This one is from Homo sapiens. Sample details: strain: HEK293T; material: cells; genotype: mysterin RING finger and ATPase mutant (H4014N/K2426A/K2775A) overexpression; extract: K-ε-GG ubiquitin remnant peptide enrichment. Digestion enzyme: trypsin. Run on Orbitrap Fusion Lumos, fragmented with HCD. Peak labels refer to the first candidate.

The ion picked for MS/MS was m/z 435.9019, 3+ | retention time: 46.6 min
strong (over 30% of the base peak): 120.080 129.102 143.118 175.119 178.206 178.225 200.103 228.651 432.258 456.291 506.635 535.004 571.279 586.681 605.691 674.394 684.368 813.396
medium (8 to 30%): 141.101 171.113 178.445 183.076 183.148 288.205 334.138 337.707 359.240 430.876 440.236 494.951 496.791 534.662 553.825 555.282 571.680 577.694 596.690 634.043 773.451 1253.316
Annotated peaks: 120.080 -> immonium F, 175.119 -> y1, 183.076 -> b2-NH3, 200.103 -> b2, 334.138 -> int ADF, 432.258 -> y4, 674.394 -> y5
First choice: AQADFVK[+114.0429]SAVR
Estimated confidence: 99%
Mods: a diglycine remnant of ubiquitin on K7
Formula: C56H92N18O18
Calculated mass: 1304.6837 Da
Mass error: +0.1 ppm
Species: Homo sapiens